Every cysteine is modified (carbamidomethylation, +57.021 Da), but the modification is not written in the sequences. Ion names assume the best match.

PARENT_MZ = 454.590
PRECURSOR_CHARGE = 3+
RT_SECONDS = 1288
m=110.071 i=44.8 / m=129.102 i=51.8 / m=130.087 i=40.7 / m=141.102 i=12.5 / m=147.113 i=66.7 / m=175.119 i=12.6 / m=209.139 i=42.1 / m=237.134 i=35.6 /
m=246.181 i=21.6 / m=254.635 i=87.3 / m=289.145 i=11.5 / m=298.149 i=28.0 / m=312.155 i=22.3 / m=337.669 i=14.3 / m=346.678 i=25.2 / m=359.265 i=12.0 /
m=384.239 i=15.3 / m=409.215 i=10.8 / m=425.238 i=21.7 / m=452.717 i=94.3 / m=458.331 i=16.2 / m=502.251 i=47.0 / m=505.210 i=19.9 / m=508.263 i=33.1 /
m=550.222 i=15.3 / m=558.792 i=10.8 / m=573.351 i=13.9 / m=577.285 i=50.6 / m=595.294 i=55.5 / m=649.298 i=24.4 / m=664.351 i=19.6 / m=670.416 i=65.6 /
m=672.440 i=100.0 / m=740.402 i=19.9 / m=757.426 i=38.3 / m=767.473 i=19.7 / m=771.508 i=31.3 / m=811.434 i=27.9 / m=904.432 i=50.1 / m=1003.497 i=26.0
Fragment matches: {"y1 +K": 147.113, "y2 +V": 246.181, "y3 +L": 359.265, "y4 +V": 458.331, "y6 +PD": 670.416, "y7 +P": 767.473, "y7 2+": 384.239, "b4": 508.263, "b4 2+": 254.635, "b5 +S": 595.294, "b5 2+": 298.149, "b6 2+ +P": 346.678, "b8 +PD": 904.432, "b8 2+": 452.717, "b9 +V": 1003.497, "b9 2+": 502.251, "b10 2+ +L": 558.792, "y1-H2O": 129.102, "y1-NH3": 130.087, "b5-H2O": 577.285, "b5-H2O 2+": 289.145, "b6-H2O 2+": 337.669, "int PDV": 312.155, "int PDVL": 425.238, "H immonium": 110.071}
Likeliest peptide: HRVDSPPDVLVK, 0.99
PTMs: none
Bond coverage: 7 of 11
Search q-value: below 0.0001
Neutral mass: 1360.748 Da
Order not fixed by the main ion series: H1-D4, P7-D8

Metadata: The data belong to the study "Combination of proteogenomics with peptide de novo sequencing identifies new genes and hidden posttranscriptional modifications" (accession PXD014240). Sample: Sordaria macrospora. Conditions of this sample: strain: R19027 (wild type); genotype: wild type; genome: PRJNA391581; material: mycelium; time: 7 days; medium: BMM liquid medium; method: trypsin digestion, pH 8. Digestion of the proteins employed trypsin.